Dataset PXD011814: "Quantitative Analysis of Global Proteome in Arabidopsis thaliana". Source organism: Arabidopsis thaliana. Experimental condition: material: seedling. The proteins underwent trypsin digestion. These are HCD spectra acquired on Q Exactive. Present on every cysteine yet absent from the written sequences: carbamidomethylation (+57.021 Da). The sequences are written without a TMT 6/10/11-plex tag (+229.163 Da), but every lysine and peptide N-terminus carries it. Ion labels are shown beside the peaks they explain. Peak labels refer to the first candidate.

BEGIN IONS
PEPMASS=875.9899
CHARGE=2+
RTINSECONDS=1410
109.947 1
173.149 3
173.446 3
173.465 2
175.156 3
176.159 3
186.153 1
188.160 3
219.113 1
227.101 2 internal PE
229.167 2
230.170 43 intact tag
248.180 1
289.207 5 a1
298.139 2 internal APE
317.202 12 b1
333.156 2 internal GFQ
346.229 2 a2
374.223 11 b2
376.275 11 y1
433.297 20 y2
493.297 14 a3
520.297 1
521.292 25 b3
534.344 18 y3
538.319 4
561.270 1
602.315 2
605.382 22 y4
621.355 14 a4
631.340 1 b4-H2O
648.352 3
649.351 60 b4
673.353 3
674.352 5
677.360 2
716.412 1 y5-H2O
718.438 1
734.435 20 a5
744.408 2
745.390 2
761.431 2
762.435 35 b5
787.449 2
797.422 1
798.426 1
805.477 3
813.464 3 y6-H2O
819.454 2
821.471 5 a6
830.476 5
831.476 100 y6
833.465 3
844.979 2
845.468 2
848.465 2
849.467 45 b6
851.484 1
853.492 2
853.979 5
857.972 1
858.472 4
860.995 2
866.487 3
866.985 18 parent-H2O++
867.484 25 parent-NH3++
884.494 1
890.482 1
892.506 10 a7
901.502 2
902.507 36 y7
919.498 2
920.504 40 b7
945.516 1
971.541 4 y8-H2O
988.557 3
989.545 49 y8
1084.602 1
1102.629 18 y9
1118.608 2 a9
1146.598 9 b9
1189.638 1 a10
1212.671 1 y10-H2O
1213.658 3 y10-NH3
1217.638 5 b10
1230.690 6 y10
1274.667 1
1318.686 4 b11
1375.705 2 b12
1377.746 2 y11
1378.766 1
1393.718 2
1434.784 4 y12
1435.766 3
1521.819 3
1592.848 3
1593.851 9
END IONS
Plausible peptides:
#1 SGFQISAPEATGK: 0.99
Formula: C72[13C]8H129N17[15N]2O24 | Residues the ladder does not order: P8-E9